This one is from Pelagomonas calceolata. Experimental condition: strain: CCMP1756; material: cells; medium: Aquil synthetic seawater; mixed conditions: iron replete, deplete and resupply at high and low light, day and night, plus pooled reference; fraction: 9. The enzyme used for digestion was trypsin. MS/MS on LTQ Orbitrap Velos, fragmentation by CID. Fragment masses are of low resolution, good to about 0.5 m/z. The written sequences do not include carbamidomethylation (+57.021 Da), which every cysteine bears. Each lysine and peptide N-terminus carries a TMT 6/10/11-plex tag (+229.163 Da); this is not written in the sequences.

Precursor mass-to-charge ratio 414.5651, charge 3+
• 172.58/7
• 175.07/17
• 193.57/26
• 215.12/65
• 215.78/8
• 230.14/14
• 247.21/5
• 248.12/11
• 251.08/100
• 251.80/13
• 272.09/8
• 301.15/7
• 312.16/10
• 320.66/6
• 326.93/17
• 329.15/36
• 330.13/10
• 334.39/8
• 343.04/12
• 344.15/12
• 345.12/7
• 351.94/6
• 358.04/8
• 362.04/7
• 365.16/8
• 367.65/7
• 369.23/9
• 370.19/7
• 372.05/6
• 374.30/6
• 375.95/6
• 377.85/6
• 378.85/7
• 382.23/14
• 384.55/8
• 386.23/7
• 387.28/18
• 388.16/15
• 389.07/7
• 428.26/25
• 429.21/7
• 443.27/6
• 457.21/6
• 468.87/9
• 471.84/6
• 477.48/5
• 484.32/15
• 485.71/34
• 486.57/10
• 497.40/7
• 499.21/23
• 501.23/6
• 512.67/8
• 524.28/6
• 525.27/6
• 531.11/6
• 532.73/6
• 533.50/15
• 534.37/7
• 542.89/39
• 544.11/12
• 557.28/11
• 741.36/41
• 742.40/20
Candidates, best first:
* RDPSEVGPR - confident, 99%
Modified residues: only the fixed ones; Calculated mass: 1240.6727 Da; Share of listed intensity explained: 50%; Backbone bonds with an ion: 7 of 8; Protein's organism: Pelagomonas calceolata; Precursor neutral mass: 1240.673 Da
Fragment assignments: 175.07 = y1 | 193.57 = b1^2 | 215.12 = y4^2 | 251.08 = b2^2 | 272.09 = y2 | 312.16 = y3-17 | 329.15 = y3 | 334.39 = b4-18^2 | 343.04 = b4^2 | 386.23 = b1 | 428.26 = y4 | 429.21 = y4 13C | 457.21 = b6^2 | 485.71 = b7^2 | 501.23 = b2 | 557.28 = y5 | 741.36 = y7 | 742.40 = y7 13C